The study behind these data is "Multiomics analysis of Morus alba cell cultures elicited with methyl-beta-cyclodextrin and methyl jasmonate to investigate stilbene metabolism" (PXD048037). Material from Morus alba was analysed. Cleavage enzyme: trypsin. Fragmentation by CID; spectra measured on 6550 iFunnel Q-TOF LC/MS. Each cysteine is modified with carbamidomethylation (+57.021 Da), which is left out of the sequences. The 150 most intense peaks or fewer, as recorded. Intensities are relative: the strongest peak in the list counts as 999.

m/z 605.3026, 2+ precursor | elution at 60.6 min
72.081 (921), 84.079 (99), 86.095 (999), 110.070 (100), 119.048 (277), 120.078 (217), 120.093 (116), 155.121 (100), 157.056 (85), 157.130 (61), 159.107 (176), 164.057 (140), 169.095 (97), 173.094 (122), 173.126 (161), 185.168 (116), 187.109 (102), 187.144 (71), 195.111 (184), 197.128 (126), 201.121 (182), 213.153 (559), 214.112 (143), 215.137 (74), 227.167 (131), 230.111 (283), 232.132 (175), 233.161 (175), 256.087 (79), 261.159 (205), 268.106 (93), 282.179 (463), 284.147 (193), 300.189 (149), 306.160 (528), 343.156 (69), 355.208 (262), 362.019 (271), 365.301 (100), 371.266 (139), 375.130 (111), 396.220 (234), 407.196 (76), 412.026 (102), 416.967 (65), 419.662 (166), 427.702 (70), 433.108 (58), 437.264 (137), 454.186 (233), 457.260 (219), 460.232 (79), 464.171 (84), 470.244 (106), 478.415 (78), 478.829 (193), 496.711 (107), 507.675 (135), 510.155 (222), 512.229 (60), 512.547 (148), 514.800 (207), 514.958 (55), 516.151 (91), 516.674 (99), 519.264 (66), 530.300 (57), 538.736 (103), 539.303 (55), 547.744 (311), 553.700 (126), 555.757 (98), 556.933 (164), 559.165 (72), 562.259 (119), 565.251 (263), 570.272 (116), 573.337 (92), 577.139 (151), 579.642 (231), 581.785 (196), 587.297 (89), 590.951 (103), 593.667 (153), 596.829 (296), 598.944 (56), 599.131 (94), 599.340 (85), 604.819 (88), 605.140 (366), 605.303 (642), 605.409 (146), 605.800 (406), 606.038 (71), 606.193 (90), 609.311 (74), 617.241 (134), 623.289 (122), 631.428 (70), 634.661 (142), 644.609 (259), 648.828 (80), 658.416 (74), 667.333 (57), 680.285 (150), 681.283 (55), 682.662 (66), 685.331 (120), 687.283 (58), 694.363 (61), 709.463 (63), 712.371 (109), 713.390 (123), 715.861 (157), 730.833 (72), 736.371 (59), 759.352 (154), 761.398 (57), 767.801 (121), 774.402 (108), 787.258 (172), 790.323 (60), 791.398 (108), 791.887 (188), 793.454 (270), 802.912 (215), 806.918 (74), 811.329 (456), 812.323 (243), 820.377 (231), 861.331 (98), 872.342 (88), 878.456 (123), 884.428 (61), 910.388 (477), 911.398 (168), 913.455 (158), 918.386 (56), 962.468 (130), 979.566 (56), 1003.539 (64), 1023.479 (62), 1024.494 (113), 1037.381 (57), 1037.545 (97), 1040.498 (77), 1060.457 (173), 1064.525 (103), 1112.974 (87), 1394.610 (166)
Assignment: VSIVMDQMMR - 0.90
PTMs: none; Chemical formula: C49H88N14O15S3; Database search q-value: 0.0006; Protein match: Delta-1-pyrroline-5-carboxylate dehydrogenase 12A1 (L484_007630, W9QIA3)
Peak assignments:
y2+ 306.160
y4+ 565.251
y5+ 680.285
y6+ 811.329
y7+ 910.388
y8+ 1023.479
y9++ 555.757
b2+ 187.109
b3+ 300.189
b5+ 530.300
b2-H2O+ 169.095
b3-H2O+ 282.179
internal-MDQ 375.130
imm. V 72.081
imm. L/I 86.095
y5+ 13C 681.283
y7+ 13C 911.398